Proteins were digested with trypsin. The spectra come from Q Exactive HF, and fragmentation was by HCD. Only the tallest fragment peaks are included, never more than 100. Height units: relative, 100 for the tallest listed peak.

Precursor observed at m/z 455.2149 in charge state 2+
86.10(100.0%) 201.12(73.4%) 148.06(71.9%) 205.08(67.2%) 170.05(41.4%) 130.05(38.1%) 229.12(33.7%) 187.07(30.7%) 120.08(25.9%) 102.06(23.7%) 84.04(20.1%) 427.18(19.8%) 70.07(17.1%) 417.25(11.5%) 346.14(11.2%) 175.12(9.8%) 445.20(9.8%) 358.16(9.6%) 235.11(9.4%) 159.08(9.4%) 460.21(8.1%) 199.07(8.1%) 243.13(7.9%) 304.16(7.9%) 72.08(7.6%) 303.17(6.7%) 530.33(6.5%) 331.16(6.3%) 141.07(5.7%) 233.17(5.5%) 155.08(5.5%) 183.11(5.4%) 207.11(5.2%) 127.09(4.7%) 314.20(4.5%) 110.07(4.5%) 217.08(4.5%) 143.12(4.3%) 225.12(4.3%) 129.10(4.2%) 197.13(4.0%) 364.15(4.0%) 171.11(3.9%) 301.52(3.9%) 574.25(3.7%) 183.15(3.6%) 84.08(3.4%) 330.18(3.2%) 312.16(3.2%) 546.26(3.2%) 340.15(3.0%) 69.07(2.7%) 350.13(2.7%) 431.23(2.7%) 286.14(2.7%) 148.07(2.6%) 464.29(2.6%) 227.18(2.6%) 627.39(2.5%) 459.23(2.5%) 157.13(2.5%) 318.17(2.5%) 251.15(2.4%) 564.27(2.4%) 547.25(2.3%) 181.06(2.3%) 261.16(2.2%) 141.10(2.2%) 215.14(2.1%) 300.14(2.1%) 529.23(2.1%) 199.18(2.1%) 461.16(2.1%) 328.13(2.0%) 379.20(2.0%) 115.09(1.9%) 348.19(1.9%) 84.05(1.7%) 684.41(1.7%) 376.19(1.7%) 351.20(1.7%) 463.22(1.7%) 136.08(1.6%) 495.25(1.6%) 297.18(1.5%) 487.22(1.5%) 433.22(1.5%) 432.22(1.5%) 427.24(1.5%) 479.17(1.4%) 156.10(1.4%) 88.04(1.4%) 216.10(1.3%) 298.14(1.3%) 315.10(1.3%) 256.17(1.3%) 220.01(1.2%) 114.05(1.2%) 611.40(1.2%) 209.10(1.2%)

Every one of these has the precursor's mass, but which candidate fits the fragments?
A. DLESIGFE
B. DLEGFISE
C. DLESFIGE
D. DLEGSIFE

Candidate C, DLESFIGE.

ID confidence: almost certain, 99%
Fragment matches: E-H2O immonium at 84.04 | L/I immonium at 86.10 | a1 at 88.04 | E immonium at 102.06 | F immonium at 120.08 | y1-H2O at 130.05 | internal IG-CO at 143.12 | y1 at 148.06 | internal IG at 171.11 | y2-H2O at 187.07 | internal ES-H2O at 199.07 | a2 at 201.12 | y2 at 205.08 | internal SF-CO at 207.11 | internal LE-CO at 215.14 | internal ES at 217.08 | internal LE-H2O at 225.12 | b2 at 229.12 | internal FI-CO at 233.17 | internal SF at 235.11 | internal LE at 243.13 | internal FI at 261.16 | y3 at 318.17 | internal SFI-H2O at 330.18 | b3-H2O at 340.15 | internal ESF-H2O at 346.14 | internal SFI at 348.19 | b3 at 358.16 | internal ESF at 364.15 | b4-H2O at 427.18 | b4 at 445.20 | b5-H2O at 574.25